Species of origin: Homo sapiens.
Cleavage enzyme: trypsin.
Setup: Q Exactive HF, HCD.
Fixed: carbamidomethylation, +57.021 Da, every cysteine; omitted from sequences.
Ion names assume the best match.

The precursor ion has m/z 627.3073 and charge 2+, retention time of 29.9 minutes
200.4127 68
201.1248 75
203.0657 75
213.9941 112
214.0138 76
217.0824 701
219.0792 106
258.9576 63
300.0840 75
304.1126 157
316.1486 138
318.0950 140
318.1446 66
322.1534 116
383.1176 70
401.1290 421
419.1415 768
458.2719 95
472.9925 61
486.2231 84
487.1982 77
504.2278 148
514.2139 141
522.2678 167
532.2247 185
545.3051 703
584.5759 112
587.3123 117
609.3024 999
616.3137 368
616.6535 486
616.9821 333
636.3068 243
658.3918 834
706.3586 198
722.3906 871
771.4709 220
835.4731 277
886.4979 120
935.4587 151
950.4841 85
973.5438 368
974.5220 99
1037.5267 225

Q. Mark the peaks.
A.
- 609.3024: y4
- 722.3906: y5
- 658.3918: y5-CH4SO
- 419.1415: b4
- 545.3051: y4-CH4SO
- 217.0824: b2
- 401.1290: b4-H2O
- 835.4731: y6
- 1037.5267: y8
- 771.4709: y6-CH4SO
- 532.2247: b5
- 522.2678: y3
- 304.1126: b3
- 504.2278: a5
- 514.2139: b5-H2O
- 318.0950: int. DSD
- 316.1486: int. SDI
- 886.4979: y7-CH4SO
- 322.1534: y2
- 458.2719: y3-CH4SO
- 950.4841: y7
- 300.0840: int. DSD-H2O
- 201.1248: int. IS
- 203.0657: int. DS

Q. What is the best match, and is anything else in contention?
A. TDSDIISK(lac)M(ox)R
Posterior probability: 0.90

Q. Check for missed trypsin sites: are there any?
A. It has none.

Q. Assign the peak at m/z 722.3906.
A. m/z 722.3906 is assigned as y5, that is, the last 5 residues (ISKMR), charge 1+.